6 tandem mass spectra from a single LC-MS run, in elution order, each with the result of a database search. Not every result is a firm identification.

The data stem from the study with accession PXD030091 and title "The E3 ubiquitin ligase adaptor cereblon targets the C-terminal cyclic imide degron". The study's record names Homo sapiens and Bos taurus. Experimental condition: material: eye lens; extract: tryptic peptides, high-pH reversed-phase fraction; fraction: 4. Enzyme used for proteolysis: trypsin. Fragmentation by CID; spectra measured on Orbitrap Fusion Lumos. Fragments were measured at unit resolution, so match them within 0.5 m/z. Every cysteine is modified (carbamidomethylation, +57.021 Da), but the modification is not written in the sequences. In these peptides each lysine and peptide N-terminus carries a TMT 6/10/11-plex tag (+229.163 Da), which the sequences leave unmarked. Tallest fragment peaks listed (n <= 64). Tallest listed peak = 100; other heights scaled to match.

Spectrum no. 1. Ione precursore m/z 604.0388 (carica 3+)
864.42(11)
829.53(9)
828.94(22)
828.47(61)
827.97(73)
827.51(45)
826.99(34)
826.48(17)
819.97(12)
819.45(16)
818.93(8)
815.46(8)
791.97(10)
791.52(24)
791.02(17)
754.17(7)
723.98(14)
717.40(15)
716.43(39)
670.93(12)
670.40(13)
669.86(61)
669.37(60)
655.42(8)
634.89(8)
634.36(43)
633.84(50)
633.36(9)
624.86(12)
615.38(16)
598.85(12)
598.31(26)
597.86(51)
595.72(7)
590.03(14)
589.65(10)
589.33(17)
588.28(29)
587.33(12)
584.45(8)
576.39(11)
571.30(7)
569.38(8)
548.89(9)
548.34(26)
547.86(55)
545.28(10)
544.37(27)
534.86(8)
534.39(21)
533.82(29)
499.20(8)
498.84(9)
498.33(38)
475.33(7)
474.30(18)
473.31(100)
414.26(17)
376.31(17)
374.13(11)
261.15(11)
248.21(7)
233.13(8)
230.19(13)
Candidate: EE[Dehydrated]KPAVTAAPK
Reliability: 45%
Also possible: E[Dehydrated]EKPAVTAAPK [45%]
The doubt is over which residue is modified.
Measured neutral mass: 1809.095 Da
Interpreted peaks (top candidate):
- 473.31: y2
- 669.86: b9^2+
- 547.86: b6^2+
- 633.84: b8^2+
- 827.51: b3
- 716.43: y5
- 498.33: b5^2+
- 544.37: y3
- 474.30: y2 M+1
- 376.31: y1
- 414.26: b3^2+
- 615.38: y4
- 717.40: y5 M+1
- 545.28: y3 M+1
- 815.46: y6

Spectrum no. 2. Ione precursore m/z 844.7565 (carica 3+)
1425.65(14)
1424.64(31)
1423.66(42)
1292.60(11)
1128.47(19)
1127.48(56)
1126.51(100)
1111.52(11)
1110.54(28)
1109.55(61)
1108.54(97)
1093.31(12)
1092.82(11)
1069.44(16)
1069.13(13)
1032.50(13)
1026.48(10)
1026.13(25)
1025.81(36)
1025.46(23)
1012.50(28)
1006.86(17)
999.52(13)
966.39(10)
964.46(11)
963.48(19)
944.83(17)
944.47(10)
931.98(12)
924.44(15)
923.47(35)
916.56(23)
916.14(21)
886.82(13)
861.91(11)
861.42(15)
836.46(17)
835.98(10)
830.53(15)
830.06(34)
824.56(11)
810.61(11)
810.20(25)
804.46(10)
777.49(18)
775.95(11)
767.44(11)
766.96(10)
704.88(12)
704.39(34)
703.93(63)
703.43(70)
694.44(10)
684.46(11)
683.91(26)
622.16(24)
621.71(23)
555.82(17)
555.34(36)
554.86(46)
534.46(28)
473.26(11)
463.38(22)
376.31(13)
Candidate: FELNDDYPSLPSM[Oxidation]GWASK with an M+1 precursor
Reliability: 90%
Protein: Beta-crystallin A2 (CRYBA2, P26444); Protein positions: 121-138; Taxon: Bos taurus; Measured neutral mass: 2531.248 Da (M+1 peak); Order taken from the database: F1-D6, P8-L10, P11-S12, G14-W15
Interpreted peaks:
- 1126.51: b7
- 1108.54: y8
- 1109.55: y8 M+1
- 1127.48: b7 M+1
- 554.86: y8^2+
- 1423.66: b10
- 1424.64: b10 M+1
- 534.46: y3
- 1026.13: b16-H2O^2+
- 463.38: y2
- 963.48: b6
- 777.49: y5
- 924.44: y6
- 999.52: b15^2+
- 376.31: y1
- 964.46: b6 M+1
- 1292.60: b9-H2O
- 804.46: b12^2+

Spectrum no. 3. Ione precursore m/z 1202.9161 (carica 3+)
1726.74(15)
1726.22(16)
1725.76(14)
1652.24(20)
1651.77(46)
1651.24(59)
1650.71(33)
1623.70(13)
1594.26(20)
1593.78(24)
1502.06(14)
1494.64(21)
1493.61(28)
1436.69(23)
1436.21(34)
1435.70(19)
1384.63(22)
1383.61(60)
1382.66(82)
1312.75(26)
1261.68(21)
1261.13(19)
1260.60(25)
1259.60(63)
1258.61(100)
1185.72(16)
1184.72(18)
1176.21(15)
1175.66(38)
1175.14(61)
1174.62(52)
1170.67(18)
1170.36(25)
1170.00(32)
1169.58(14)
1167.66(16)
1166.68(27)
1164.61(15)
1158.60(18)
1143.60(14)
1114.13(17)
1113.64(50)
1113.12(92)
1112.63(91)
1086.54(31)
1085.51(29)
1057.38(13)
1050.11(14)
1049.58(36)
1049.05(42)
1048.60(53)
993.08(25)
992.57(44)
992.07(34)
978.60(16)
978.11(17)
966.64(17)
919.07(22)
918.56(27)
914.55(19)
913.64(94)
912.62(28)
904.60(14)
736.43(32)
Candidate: LECGGGPWGN[Deamidated]KGYFIQPTVFSDVTDDMR with an M+1 precursor
Reliability: 60%
Measured neutral mass: 3605.726 Da (M+1 peak)
Interpreted peaks:
- 1258.61: b10
- 1112.63: b16^2+
- 1382.66: y12
- 1259.60: b10 M+1
- 1383.61: y12 M+1
- 1651.24: b26^2+
- 1048.60: b15^2+
- 1174.62: y18^2+
- 1436.21: b22^2+
- 992.07: b14^2+
- 736.43: y6
- 1086.54: b8
- 1085.51: y9
- 918.56: b13^2+
- 1593.78: b25^2+
- 1143.60: b9
- 1623.70: y14

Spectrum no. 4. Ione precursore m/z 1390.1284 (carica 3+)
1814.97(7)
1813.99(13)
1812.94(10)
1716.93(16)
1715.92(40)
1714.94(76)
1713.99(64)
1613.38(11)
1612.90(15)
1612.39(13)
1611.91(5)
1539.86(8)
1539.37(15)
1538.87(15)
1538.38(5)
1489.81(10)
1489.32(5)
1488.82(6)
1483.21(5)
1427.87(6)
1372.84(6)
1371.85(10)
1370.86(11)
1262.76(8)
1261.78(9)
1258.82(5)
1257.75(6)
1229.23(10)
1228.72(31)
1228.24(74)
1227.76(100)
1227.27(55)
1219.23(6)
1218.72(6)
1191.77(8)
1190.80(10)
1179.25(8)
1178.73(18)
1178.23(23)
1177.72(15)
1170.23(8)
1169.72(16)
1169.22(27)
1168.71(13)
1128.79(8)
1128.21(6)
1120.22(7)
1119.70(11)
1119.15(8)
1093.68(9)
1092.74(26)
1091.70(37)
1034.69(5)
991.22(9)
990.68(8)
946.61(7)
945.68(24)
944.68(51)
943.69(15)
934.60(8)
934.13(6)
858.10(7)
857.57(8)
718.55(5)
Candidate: IKQDSNLIGPEGGVLSSTVVPQVQAVFPEGALTK with an M+2 precursor
Reliability: 65%
Also possible: IKQDSN[Deamidated]LIGPEGGVLSSTVVPQVQAVFPEGALTK with an M+1 precursor [10%]; IKQDSNLIGPEGGVLSSTVVPQ[Deamidated]VQAVFPEGALTK with an M+1 precursor [10%]
The extra dalton could be deamidation or an isotope peak.
Measured neutral mass: 4167.363 Da (M+2 peak)
Interpreted peaks (top candidate):
- 1714.94: y14 M+1
- 1713.99: y14
- 1227.27: b20^2+
- 944.68: y7
- 1091.70: y8
- 1092.74: y8 M+1
- 945.68: y7 M+1
- 1538.87: b26^2+
- 1177.72: b19^2+
- 943.69: b4
- 1168.71: b19-H2O^2+
- 1813.99: y15 M+1
- 1370.86: b8
- 1371.85: b8 M+1
- 1190.80: y9
- 1812.94: y15
- 1261.78: y10
- 1191.77: y9 M+1
- 990.68: b15^2+
- 1262.76: y10 M+1
- 857.57: y14^2+
- 1119.15: b18-H2O^2+
- 1128.21: b18^2+
- 934.13: b14^2+
- 1427.87: b9
- 1257.75: b7
- 1611.91: b27^2+
- 718.55: y5
- 1258.82: b7 M+1

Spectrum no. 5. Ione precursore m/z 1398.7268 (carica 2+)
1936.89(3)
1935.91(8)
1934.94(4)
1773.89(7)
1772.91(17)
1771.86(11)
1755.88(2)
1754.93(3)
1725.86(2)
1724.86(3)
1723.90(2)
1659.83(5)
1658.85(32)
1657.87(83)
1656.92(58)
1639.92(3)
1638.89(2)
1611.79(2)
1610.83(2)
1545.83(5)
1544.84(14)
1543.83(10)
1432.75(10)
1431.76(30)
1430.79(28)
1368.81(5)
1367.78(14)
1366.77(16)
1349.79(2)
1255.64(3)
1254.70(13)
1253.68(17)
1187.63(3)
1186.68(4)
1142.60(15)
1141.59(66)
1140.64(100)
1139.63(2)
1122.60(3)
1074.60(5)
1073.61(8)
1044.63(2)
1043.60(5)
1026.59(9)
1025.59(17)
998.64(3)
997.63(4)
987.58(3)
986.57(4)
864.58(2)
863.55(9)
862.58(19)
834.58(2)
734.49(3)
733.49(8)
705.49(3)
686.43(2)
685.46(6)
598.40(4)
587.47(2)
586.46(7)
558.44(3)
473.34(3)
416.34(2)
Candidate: GEGLFEYDLLPFLSSTISPYYR
Reliability: 99%
Measured neutral mass: 2795.439 Da; Order taken from the database: G1-E2, P11-F12, S15-I17, P19-R22
Interpreted peaks:
- 1140.64: b8
- 1141.59: b8 M+1
- 1656.92: y14
- 1431.76: y12 M+1
- 1430.79: y12
- 862.58: b6
- 1253.68: b9
- 1025.59: b7
- 1366.77: b10
- 1367.78: b10 M+1
- 1254.70: b9 M+1
- 1771.86: y15
- 1543.83: y13
- 1026.59: b7 M+1
- 863.55: b6 M+1
- 733.49: b5
- 1073.61: y9
- 586.46: b4
- 685.46: y5
- 1074.60: y9 M+1
- 1934.94: y16
- 997.63: a7
- 598.40: y4
- 986.57: y8
- 1186.68: y10
- 558.44: a4
- 1187.63: y10 M+1
- 1639.92: y14-NH3
- 1122.60: b8-H2O
- 1754.93: y15-NH3
- 473.34: b3
- 1724.86: b13 M+1
- 734.49: b5 M+1
- 705.49: a5
- 987.58: y8 M+1
- 416.34: b2
- 1755.88: y15-NH3 M+1
- 834.58: a6
- 1723.90: b13
- 1638.89: y14-H2O
- 1611.79: b12 M+1
- 686.43: y5 M+1
- 1610.83: b12
- 1349.79: b10-NH3
- 587.47: b4 M+1

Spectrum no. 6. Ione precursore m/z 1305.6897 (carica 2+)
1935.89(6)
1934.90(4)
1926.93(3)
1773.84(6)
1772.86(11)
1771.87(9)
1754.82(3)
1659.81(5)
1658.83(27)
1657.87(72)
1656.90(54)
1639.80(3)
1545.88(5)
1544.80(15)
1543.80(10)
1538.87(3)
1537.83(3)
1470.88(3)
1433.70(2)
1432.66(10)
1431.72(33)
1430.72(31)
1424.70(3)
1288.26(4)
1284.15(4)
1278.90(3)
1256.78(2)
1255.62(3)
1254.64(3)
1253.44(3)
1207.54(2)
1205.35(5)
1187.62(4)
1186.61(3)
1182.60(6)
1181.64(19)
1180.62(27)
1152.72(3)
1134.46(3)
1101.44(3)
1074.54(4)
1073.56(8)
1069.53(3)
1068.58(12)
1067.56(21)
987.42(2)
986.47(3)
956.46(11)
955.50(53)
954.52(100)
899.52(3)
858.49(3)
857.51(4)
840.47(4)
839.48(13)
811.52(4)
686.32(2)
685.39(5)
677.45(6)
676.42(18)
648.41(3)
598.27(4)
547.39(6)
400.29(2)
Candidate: GLFEYDLLPFLSSTISPYYR
Reliability: 99%
Measured neutral mass: 2609.365 Da; Order taken from the database: G1-L2, P9-F10, T14-I15, P17-R20
Interpreted peaks:
- 954.52: b6
- 1656.90: y14
- 955.50: b6 M+1
- 1431.72: y12 M+1
- 1430.72: y12
- 1180.62: b8
- 1067.56: b7
- 1181.64: b8 M+1
- 676.42: b4
- 839.48: b5
- 1068.58: b7 M+1
- 1772.86: y15 M+1
- 1543.80: y13
- 1771.87: y15
- 1073.56: y9
- 677.45: b4 M+1
- 547.39: b3
- 685.39: y5
- 1074.54: y9 M+1
- 840.47: b5 M+1
- 811.52: a5
- 598.27: y4
- 1934.90: y16
- 1186.61: y10
- 1754.82: y15-NH3
- 1538.87: b11 M+1
- 1152.72: a8
- 1424.70: b10
- 1639.80: y14-NH3
- 648.41: a4
- 1537.83: b11
- 986.47: y8
- 899.52: y7
- 400.29: b2
- 686.32: y5 M+1